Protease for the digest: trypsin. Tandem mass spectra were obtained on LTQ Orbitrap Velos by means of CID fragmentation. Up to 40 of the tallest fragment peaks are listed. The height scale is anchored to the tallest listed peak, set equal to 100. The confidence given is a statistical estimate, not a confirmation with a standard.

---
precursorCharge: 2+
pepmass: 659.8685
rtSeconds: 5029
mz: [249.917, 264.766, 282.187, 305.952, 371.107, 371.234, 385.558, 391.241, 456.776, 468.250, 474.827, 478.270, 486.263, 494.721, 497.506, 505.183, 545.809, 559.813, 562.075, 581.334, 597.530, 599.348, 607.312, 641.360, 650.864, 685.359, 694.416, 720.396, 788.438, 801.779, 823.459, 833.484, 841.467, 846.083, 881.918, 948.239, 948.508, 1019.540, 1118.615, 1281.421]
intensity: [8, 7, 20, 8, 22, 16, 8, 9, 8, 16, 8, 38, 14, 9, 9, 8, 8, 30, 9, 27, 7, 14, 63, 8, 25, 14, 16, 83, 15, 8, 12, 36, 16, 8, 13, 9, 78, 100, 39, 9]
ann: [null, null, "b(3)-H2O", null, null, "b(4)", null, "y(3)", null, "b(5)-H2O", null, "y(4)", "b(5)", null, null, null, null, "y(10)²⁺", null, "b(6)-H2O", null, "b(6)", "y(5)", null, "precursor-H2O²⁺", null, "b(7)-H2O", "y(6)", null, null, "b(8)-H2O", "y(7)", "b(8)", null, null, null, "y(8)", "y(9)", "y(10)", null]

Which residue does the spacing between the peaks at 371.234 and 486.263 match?
It works out to 115.029, which fits aspartate (D) (residue mass 115.027).

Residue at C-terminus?
K (lysine).

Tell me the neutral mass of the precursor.
The calculation (m/z − 1.00728) × 2 returns 1317.722 Da.

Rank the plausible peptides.
LSVADLIESMLK
Estimated confidence: 99%

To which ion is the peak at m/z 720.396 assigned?
It is y(6) at m/z 720.396: the last 6 residues (IESMLK), charge 1+.